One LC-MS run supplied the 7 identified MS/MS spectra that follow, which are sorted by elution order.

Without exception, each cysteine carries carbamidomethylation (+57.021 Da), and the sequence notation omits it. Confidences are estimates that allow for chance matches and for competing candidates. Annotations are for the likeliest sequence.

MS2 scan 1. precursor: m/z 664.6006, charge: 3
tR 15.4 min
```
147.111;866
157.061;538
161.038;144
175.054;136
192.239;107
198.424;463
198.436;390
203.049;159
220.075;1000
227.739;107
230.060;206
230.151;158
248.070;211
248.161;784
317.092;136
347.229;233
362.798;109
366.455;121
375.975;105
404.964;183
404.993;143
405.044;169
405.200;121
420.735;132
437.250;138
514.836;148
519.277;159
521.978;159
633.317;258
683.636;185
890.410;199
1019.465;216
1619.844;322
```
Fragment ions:
147.111: y1
220.075: a2
230.060: b2-H2O
230.151: y2-H2O
248.070: b2
248.161: y2
317.092: b3-H2O
347.229: y3
519.277: y5
633.317: y6
1019.465: y9
Proposed peptide: CSSEEENHEQENGDVTK
Assignment confidence: secure
Precursor error: -0.5 ppm

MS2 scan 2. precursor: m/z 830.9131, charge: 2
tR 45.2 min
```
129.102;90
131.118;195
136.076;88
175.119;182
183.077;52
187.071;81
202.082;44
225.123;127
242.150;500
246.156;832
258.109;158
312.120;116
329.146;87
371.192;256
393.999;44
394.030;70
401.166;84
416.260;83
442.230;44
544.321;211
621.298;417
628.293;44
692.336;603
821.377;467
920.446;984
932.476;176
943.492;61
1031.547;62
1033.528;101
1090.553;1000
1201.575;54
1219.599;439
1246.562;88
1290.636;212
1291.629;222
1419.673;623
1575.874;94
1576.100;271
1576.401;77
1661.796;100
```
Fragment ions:
136.076: Y immonium
175.119: y1
187.071: int(EG)
225.123: b2-NH3
242.150: b2
246.156: y2
258.109: int(QE)
329.146: int(QEA)
371.192: b3
442.230: b4
621.298: y5
628.293: b6
692.336: y6
821.377: y7
920.446: y8
1033.528: y9
1090.553: y10
1201.575: y11-H2O
1219.599: y11
1290.636: y12
1291.629: y12 13C
1419.673: y13
Proposed peptide: IQEAEGIVEAPYDAR
Assignment confidence: secure
Precursor error: +0.7 ppm

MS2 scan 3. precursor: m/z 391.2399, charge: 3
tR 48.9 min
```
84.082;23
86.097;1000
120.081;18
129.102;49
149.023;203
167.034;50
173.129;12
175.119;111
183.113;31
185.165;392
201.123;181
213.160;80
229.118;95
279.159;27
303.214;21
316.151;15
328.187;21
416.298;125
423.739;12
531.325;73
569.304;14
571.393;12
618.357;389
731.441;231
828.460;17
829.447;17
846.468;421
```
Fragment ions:
84.082: K-NH3 immonium
86.097: L/I immonium
173.129: int(IS-CO)
175.119: y1
183.113: int(IS-H2O)
185.165: a2
201.123: int(IS)
213.160: b2
229.118: int(ID)
303.214: y2
316.151: int(DIS)
328.187: int(VID)
416.298: y3
423.739: y7++
531.325: y4
618.357: y5
731.441: y6
828.460: y7-H2O
829.447: y7-NH3
846.468: y7
Proposed peptide: LVIDISDLKR
Assignment confidence: secure
Precursor error: +0.6 ppm

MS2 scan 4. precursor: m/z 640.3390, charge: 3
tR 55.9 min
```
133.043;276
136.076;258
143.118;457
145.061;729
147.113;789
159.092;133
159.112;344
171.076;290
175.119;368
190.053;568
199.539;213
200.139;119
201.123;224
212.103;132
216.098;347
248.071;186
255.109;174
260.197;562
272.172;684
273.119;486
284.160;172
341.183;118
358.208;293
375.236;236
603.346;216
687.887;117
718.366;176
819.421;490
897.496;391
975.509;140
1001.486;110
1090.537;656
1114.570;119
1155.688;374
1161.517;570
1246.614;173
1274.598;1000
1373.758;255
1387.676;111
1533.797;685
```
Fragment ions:
133.043: C(cam) immonium
145.061: b2
147.113: y1
216.098: b3
255.109: b4-H2O
260.197: y2
273.119: b4
1155.688: y10
1373.758: y12
1533.797: y13
Proposed peptide: SGAGICSMGVMRPELIIK
Assignment confidence: probable
Precursor error: +5.9 ppm

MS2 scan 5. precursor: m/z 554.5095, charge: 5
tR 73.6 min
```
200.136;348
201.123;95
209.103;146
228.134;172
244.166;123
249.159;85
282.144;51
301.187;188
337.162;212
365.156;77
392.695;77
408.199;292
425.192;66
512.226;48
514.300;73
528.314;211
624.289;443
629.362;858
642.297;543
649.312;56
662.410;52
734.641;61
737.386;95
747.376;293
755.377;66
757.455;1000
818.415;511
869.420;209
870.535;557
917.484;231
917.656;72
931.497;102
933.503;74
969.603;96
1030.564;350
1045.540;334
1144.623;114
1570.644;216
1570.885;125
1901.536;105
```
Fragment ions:
201.123: int(SI)
209.103: int(HA)
228.134: int(IN)
244.166: y2
301.187: y3
337.162: b3
408.199: b4
528.314: y5
624.289: b6-H2O
629.362: y6
642.297: b6
755.377: b7
757.455: y7
869.420: b8
870.535: y8
969.603: y9
Proposed peptide: AQHAFSINLAAARGLYDVLKTNLGPK
Assignment confidence: probable
Precursor error: -0.8 ppm

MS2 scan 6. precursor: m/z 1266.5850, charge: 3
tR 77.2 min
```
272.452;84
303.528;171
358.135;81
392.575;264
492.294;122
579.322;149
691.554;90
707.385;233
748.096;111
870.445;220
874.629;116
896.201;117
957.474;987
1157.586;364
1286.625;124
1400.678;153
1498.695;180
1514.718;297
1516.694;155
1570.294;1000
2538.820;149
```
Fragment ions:
358.135: int(NNE)
492.294: y4
579.322: y5
707.385: y6
870.445: y7
957.474: y8
1157.586: y10
1286.625: y11
1400.678: y12
1514.718: y13
Proposed peptide: STIDM[Oxidation]NNEISAAELFESSTNLNNESLSYQSGFLR
Assignment confidence: probable
Precursor error: -1.1 ppm

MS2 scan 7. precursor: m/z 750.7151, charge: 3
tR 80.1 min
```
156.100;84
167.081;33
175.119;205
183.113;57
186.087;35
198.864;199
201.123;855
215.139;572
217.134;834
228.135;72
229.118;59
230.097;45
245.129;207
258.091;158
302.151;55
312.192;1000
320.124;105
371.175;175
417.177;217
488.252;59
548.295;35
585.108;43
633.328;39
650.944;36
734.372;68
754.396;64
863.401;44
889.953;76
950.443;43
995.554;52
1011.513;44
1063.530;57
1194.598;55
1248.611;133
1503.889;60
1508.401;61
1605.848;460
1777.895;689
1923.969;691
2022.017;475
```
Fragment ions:
175.119: y1
201.123: a2
229.118: b2
302.151: int(PFG)
320.124: int(FGD)
417.177: int(PFGD)
548.295: y4-NH3
633.328: y10++
734.372: y5-NH3
950.443: y7-NH3
1011.513: y17++
1063.530: y8-NH3
1248.611: y10-NH3
1605.848: y13
1777.895: y15
2022.017: y17
Proposed peptide: DIPFGDVQLGQLSEWFSRR
Assignment confidence: probable
Precursor error: +0.2 ppm

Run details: Sample organism: Schistosoma mansoni. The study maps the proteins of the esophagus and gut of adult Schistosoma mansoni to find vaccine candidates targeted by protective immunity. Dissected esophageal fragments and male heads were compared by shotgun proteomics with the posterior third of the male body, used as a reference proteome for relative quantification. Experimental condition: material: esophageal fragment; time: adult, 45 days after mouse infection. Proteolytic enzyme: trypsin.